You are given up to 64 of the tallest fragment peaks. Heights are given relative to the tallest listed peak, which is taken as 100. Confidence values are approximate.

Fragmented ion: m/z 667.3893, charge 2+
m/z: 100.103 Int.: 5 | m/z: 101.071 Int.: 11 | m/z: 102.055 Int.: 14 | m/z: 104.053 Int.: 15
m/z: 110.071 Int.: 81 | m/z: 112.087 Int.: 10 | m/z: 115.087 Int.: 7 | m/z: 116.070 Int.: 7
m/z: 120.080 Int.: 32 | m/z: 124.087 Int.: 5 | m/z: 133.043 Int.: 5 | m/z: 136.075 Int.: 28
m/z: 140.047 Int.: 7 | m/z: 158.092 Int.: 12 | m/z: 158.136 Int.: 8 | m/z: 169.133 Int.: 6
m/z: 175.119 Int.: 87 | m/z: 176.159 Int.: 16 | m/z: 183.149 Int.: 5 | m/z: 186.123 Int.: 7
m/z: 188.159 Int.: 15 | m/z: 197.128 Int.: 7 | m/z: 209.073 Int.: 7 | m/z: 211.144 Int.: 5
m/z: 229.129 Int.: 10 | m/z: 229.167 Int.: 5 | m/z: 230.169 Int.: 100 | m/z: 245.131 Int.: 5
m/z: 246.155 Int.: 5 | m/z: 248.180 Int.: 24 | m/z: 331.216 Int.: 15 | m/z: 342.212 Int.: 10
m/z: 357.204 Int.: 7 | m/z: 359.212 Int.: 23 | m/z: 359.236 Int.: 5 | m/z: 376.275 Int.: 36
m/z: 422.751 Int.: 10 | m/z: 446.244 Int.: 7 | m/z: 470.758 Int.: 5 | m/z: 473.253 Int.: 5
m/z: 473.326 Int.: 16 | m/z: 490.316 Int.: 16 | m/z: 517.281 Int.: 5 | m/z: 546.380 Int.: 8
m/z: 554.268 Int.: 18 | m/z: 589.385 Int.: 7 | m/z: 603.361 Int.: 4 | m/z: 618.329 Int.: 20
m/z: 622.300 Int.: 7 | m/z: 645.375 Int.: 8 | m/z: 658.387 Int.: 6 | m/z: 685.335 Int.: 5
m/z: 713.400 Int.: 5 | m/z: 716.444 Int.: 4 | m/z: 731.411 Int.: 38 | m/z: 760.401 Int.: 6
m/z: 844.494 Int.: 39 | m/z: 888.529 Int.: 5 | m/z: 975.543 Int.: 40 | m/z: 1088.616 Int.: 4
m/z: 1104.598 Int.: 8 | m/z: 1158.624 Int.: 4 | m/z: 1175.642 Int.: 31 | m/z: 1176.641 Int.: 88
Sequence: [+229.1629]-ESATLIMLAR
ID confidence: 99%
Competing matches: nothing close
Monoisotopic mass: 1332.7638 Da; Share of listed intensity explained: 46%; Bond coverage: 9 of 9; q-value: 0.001; Protein's organism: Nematostella vectensis; Order taken from the database: none
Fragment annotation:
m/z: 100.103 Int.: 5 ? | m/z: 101.071 Int.: 11 ? | m/z: 102.055 Int.: 14 immonium E | m/z: 104.053 Int.: 15 immonium M
m/z: 110.071 Int.: 81 ? | m/z: 112.087 Int.: 10 immonium R-NH3 | m/z: 115.087 Int.: 7 ? | m/z: 116.070 Int.: 7 ?
m/z: 120.080 Int.: 32 ? | m/z: 124.087 Int.: 5 ? | m/z: 133.043 Int.: 5 ? | m/z: 136.075 Int.: 28 ?
m/z: 140.047 Int.: 7 ? | m/z: 158.092 Int.: 12 y1-NH3 | m/z: 158.136 Int.: 8 ? | m/z: 169.133 Int.: 6 ?
m/z: 175.119 Int.: 87 y1 | m/z: 176.159 Int.: 16 ? | m/z: 183.149 Int.: 5 ? | m/z: 186.123 Int.: 7 ?
m/z: 188.159 Int.: 15 ? | m/z: 197.128 Int.: 7 ? | m/z: 209.073 Int.: 7 ? | m/z: 211.144 Int.: 5 ?
m/z: 229.129 Int.: 10 y2-NH3 | m/z: 229.167 Int.: 5 ? | m/z: 230.169 Int.: 100 whole tag | m/z: 245.131 Int.: 5 ?
m/z: 246.155 Int.: 5 y2 | m/z: 248.180 Int.: 24 ? | m/z: 331.216 Int.: 15 a1 | m/z: 342.212 Int.: 10 y3-NH3
m/z: 357.204 Int.: 7 ? | m/z: 359.212 Int.: 23 b1 | m/z: 359.236 Int.: 5 y3 | m/z: 376.275 Int.: 36 ?
m/z: 422.751 Int.: 10 ? | m/z: 446.244 Int.: 7 b2 | m/z: 470.758 Int.: 5 ? | m/z: 473.253 Int.: 5 y4-NH3
m/z: 473.326 Int.: 16 ? | m/z: 490.316 Int.: 16 ? | m/z: 517.281 Int.: 5 b3 | m/z: 546.380 Int.: 8 ?
m/z: 554.268 Int.: 18 ? | m/z: 589.385 Int.: 7 ? | m/z: 603.361 Int.: 4 y5 | m/z: 618.329 Int.: 20 b4
m/z: 622.300 Int.: 7 ? | m/z: 645.375 Int.: 8 ? | m/z: 658.387 Int.: 6 parent-H2O 2+ | m/z: 685.335 Int.: 5 ?
m/z: 713.400 Int.: 5 b5-H2O | m/z: 716.444 Int.: 4 y6 | m/z: 731.411 Int.: 38 b5 | m/z: 760.401 Int.: 6 ?
m/z: 844.494 Int.: 39 b6 | m/z: 888.529 Int.: 5 y8 | m/z: 975.543 Int.: 40 b7 | m/z: 1088.616 Int.: 4 b8
m/z: 1104.598 Int.: 8 ? | m/z: 1158.624 Int.: 4 ? | m/z: 1175.642 Int.: 31 ? | m/z: 1176.641 Int.: 88 ?

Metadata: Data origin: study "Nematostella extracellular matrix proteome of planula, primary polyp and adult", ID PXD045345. Sample source (organism): Nematostella vectensis. Sample conditions: material: decellularized mesoglea (extracellular matrix). Digestion enzyme: trypsin. Instrument for these spectra: Q Exactive.